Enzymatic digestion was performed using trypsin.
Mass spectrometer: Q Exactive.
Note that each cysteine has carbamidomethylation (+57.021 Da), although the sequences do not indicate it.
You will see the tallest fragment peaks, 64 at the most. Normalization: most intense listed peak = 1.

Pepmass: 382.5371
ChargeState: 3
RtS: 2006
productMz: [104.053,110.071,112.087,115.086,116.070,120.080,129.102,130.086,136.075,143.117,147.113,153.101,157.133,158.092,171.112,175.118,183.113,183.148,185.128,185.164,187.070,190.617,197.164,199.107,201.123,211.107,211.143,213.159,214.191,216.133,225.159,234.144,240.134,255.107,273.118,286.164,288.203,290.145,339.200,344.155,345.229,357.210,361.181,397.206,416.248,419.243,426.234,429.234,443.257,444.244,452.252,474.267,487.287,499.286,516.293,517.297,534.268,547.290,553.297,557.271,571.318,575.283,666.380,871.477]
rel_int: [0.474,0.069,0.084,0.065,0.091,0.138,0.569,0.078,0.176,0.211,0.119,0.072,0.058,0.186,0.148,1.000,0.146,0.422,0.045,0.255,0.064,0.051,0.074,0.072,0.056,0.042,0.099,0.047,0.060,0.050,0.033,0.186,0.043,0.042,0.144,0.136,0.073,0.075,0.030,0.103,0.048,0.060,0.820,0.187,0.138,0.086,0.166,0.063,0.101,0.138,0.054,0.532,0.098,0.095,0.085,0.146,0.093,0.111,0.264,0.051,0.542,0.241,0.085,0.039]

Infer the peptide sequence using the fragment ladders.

The precursor ion (m/z 382.5371, charge 3+) has a neutral mass of 1144.589 Da.

y series, read from the C-terminus, starting from water plus a proton (19.018):
y1 175.118: +156.100 = R
y2 290.145: +115.027 = D
y3 361.181: +71.036 = A
y4 474.267: +113.086 = L/I
y5 571.318: +97.051 = P
Spacing between the final y ion and MH+: 574.28 = a gap (residues unknown)

Stepping through the b ions from the N-terminus, beginning from a proton (1.007):
b ion 357.210: +356.203 = a gap (residues unknown)
b ion 444.244: +87.034 = S
b ion 575.283: +131.039 = M

That gives {356.203}SMPLADR; these steps do not settle the rest. Any L could be I.

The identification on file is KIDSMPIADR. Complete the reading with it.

The gap of 356.203 is KID, calculated 356.206.
Peptide mass: 1144.591 Da (calculated).

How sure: near certain, 99%
Peak identities: [(175.118, "y1"), (290.145, "y2"), (361.181, "y3"), (474.267, "y4"), (571.318, "y5"), (286.164, "y5 2+"), (357.210, "b3"), (444.244, "b4"), (575.283, "b5"), (158.092, "y1-NH3"), (273.118, "y2-NH3"), (344.155, "y3-NH3"), (225.159, "b2-NH3"), (339.200, "b3-H2O"), (426.234, "b4-H2O"), (557.271, "b5-H2O"), (214.191, "a2"), (416.248, "a4"), (547.290, "a5"), (157.133, "IA-CO internal"), (183.148, "PI-CO internal"), (185.128, "IA internal"), (187.070, "AD internal"), (211.143, "PI internal"), (397.206, "PIAD internal"), (104.053, "imm. M"), (112.087, "imm. R-NH3")]